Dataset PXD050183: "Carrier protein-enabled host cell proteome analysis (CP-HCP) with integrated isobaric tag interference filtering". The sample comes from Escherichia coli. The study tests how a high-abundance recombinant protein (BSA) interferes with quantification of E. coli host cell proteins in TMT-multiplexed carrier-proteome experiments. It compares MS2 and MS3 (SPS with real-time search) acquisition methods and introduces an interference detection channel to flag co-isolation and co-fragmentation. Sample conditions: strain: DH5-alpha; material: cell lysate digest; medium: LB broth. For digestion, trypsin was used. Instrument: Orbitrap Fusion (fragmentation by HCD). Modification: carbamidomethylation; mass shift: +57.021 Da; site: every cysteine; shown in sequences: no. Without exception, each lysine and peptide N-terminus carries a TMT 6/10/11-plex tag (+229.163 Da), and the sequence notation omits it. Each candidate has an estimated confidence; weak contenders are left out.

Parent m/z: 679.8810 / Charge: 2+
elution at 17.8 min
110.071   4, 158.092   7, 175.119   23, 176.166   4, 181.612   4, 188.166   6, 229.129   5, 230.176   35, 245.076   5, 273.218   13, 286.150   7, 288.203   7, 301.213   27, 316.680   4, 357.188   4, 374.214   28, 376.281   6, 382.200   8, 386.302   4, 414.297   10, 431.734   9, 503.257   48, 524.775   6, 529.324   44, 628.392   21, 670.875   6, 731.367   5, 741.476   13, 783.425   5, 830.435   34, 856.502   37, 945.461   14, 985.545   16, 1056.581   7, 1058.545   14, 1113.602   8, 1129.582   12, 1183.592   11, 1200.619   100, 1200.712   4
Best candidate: AIDVIDEAGAR
Match confidence: 99%
Precursor error: +5.2 ppm | Share of listed intensity explained: 62% | Backbone bonds with an ion: 10 of 10 | Protein match: ATP-dependent Clp protease ATP-binding subunit ClpA (clpA, P0ABI1) | Location: 398-408 | Precursor neutral mass: 1357.747 Da | Residues the ladder does not order: none
Fragment matches: 158.092 y1-NH3 | 175.119 y1 | 229.129 y2-NH3 | 245.076 int. DE | 286.150 y3-NH3 | 301.213 b1 | 357.188 y4-NH3 | 374.214 y4 | 386.302 a2 | 414.297 b2 | 503.257 y5 | 529.324 b3 | 628.392 b4 | 670.875 prec-H2O++ | 731.367 y7 | 741.476 b5 | 830.435 y8 | 856.502 b6 | 945.461 y9 | 985.545 b7 | 1056.581 b8 | 1058.545 y10 | 1113.602 b9